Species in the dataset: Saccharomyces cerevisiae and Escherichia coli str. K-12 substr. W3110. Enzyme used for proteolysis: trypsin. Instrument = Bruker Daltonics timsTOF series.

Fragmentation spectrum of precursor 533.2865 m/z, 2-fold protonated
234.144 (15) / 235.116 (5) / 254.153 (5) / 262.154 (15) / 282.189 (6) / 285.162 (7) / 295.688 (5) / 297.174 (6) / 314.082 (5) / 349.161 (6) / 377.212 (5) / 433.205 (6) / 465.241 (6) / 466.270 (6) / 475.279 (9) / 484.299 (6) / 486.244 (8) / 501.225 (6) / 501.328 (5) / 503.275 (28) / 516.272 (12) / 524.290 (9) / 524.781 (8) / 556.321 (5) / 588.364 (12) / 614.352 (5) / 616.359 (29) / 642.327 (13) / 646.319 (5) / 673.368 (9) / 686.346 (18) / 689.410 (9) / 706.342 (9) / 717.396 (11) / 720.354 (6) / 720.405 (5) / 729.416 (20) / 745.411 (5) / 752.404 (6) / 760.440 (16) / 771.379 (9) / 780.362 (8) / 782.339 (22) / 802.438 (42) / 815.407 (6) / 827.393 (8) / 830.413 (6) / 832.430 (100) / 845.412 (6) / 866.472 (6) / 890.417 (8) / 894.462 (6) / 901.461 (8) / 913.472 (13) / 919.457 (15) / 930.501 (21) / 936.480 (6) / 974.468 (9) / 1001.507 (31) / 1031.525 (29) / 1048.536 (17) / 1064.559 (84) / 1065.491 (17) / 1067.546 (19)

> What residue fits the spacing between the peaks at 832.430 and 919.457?
The gap is 87.027, which matches serine (S), residue mass 87.032.

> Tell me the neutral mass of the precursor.
1064.558 Da [(m/z − 1.00728) × 2].

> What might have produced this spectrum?
QRAFITDSK
Estimated probability: 0.99
Next best: none close

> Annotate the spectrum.
y2 (234.144), b2 (285.162), b4 (503.275), b5 (616.359), b6 (717.396), b7 (832.430), b8 (919.457), b4-17 (486.244), b7-17 (815.407), b8-18 (901.461), a6 (689.410), precursor-18^2 (524.290), precursor-17^2 (524.781)